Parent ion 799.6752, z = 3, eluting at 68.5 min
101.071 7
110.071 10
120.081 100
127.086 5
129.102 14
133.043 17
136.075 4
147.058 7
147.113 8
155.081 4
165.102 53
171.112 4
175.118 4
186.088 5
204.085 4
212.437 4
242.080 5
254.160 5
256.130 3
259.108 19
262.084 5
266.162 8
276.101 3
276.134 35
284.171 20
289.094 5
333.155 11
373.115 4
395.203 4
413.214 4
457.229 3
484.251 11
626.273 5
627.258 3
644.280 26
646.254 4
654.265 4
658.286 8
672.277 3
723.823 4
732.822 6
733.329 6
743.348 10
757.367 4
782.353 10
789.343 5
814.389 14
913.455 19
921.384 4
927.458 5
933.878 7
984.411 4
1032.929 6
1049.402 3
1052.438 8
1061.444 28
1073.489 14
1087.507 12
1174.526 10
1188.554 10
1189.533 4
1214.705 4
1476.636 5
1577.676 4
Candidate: FQGPTC(cam)ETC(pam)QTC(cam)LGVC(cam)AEHK (0.75)
Matched peaks:
mz,ion
101.071,imm Q
110.071,imm H
120.081,imm F
127.086,int GP-CO
129.102,y1-H2O
133.043,imm C(cam)
147.113,y1
155.081,int GP
171.112,int LG
186.088,int QG
256.130,int GPT
259.108,b2-NH3
262.084,int TC(cam)
266.162,y2-H2O
276.101,int TC(pam)
276.134,b2
284.171,y2
333.155,b3
395.203,y3-H2O
413.214,y3
457.229,y8++
484.251,y4
626.273,y5-H2O
627.258,y5-NH3
644.280,y5
743.348,y6
782.353,y7-H2O
789.343,y13++
913.455,y8
921.384,b8
933.878,y15++
984.411,y16++
1032.929,y17++
1052.438,y18-H2O++
1061.444,y18++
1073.489,y9
1174.526,y10
1476.636,y12
1577.676,y13

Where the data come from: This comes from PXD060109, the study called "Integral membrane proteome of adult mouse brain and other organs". The specimen is from Mus musculus. Recorded for this sample: genotype: wild type; material: intestine; extract: integral membrane fraction (carbonate-extracted); time: adult. Proteolysis: trypsin.